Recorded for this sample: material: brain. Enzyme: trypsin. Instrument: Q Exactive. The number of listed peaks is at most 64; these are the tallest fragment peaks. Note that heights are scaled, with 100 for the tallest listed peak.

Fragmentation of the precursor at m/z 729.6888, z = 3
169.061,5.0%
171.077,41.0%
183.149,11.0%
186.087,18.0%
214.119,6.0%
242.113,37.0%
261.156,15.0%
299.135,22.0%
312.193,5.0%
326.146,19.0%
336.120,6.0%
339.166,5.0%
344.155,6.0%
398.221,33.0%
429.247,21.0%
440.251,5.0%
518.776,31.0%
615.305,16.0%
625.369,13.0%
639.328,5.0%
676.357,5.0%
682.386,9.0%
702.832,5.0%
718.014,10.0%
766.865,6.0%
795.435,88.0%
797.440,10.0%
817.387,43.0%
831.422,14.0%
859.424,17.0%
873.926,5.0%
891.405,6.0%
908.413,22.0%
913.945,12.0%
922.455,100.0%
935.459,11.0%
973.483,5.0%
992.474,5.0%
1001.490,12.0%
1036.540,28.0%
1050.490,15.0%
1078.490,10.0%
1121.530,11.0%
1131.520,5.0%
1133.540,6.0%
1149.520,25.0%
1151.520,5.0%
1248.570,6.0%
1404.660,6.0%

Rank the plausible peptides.
1) ANGTPITQGVDTSNPTKEDNK: 0.99

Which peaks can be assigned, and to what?
922.455 → y17 2+
817.387 → y15 2+
299.135 → SNP internal
326.146 → b4-H2O
186.087 → b2
615.305 → y5-H2O
261.156 → y2
831.422 → y7
913.945 → y17-NH3 2+
1001.490 → y19 2+
344.155 → b4
766.865 → y14 2+
1133.540 → y10
1248.570 → y11
1404.660 → y13
169.061 → b2-NH3
312.193 → TPI internal
440.251 → PITQ internal
702.832 → y13 2+
873.926 → y16 2+

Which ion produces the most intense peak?
It is y17 2+ at m/z 922.455: the last 17 residues (PITQGVDTSNPTKEDNK), charge 2+.